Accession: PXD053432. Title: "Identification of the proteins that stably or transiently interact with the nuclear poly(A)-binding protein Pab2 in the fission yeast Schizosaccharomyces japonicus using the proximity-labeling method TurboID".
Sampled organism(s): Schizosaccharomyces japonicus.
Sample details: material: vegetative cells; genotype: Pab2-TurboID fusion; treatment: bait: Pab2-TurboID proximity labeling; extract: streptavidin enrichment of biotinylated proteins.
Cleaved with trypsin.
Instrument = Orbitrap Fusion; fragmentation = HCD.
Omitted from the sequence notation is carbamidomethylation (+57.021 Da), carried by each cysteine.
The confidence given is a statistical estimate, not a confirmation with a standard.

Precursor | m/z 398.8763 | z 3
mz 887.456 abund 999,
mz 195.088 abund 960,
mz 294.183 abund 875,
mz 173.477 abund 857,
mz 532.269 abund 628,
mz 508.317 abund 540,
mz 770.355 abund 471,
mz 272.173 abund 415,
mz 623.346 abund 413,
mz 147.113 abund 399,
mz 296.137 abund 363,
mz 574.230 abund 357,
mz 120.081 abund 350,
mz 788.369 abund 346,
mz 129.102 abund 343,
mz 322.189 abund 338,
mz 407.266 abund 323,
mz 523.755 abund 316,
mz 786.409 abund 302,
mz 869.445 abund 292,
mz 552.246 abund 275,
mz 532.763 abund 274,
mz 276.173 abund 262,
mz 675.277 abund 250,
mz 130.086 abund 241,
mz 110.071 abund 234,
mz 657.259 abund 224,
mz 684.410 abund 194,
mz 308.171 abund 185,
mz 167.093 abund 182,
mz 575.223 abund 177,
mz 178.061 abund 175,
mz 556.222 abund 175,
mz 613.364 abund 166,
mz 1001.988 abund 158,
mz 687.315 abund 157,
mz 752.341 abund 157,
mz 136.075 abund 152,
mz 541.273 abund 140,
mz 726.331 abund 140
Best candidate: IGHTYDTLFK
Match confidence: 0.99
Molecular formula: C56H83N13O16
Monoisotopic mass: 1193.6081 Da
Share of listed intensity explained: 68%
Protein: Subtilisin cleaved region like protein (pbi2, B6JXE4)
Position in protein: 33-42
Species: Schizosaccharomyces japonicus
Precursor neutral mass: 1193.607 Da
Peak labels: 110.071 = immonium H, 120.081 = immonium F, 129.102 = y1-H2O, 130.086 = y1-NH3, 136.075 = immonium Y, 147.113 = y1, 167.093 = GH-CO internal, 195.088 = GH internal, 276.173 = y2-H2O, 294.183 = y2, 296.137 = GHT internal, 308.171 = b3, 407.266 = y3, 508.317 = y4, 532.269 = y9-H2O²⁺, 532.763 = y9-NH3²⁺, 541.273 = y9²⁺, 623.346 = y5, 687.315 = b6, 770.355 = b7-H2O, 786.409 = y6, 788.369 = b7, 869.445 = y7-H2O, 887.456 = y7